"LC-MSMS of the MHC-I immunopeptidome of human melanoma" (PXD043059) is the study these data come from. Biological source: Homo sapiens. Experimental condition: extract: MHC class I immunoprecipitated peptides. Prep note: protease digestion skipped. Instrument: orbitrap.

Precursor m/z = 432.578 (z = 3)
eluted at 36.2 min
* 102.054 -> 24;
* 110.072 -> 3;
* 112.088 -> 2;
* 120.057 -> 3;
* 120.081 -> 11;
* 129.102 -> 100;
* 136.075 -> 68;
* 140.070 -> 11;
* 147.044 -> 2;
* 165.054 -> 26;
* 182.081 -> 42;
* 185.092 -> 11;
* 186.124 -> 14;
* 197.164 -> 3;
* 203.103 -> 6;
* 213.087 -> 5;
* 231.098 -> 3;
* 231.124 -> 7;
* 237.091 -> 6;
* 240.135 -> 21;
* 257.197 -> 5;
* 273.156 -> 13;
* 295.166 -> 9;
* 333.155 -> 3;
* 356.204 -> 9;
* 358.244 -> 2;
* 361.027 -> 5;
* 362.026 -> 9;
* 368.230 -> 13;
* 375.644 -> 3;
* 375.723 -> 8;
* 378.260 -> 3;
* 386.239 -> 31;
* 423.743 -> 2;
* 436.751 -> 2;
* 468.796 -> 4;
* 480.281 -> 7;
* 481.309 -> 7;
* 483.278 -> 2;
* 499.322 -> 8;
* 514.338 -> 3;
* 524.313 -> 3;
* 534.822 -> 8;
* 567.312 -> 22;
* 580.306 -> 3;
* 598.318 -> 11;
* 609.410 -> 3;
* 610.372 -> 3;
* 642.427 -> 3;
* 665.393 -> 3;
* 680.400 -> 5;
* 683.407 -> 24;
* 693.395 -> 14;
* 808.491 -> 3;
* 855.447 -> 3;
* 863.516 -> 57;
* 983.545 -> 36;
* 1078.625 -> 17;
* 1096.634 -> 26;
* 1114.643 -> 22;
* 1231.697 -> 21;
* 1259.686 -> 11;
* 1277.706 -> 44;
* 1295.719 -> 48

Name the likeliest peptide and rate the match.
ETEKKLSGKLY 0.99

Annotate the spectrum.
imm Y	136.075
p	1295.719
y1	182.081
b9-H2O	983.545
int. EKK	386.239
b10-H2O	1096.634
a1	102.054
y5	567.312
b10	1114.643
int. EKK-H2O	368.230
int. SGK	273.156
b5-H2O	598.318
b6-H2O 2+	356.204
y2	295.166
int. EKKL	499.322
y4	480.281
a2	203.103
b2-H2O	213.087
y6	680.400
y8 2+	468.796
b8-H2O	855.447
y9-H2O 2+	524.313
y7	808.491
b2	231.098

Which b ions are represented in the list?
b2 and b10.

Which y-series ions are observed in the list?
y1, y2, y4, y5, y6, y7 and y8.